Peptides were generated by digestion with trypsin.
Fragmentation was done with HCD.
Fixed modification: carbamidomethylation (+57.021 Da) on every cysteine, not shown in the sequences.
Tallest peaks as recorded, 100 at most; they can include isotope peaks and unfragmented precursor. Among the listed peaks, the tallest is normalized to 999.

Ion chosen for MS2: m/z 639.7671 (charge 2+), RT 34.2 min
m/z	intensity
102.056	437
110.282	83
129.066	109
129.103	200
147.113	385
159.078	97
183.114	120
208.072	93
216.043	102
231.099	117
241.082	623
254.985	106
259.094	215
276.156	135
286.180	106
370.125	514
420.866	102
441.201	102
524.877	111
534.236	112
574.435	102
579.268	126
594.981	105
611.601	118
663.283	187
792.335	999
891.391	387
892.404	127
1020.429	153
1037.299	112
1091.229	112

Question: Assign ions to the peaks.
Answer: {"147.11": "y1+", "276.16": "y2+", "534.24": "y4+", "663.28": "y5+", "792.34": "y6+", "891.39": "y7+", "1020.43": "y8+", "259.09": "b2+", "129.10": "y1-H2O+", "241.08": "b2-H2O+", "370.13": "b3-H2O+", "102.06": "a1+", "231.10": "a2+"}

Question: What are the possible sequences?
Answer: EEEVEEEEEK (almost certain)

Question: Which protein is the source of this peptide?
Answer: Ubiquitin carboxyl-terminal hydrolase 35 (USP35, Q9P2H5), residues 709 to 718.

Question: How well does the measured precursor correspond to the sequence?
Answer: The error is +3.9 ppm, given a calculated m/z of 639.7646.

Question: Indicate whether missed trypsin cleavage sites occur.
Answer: None.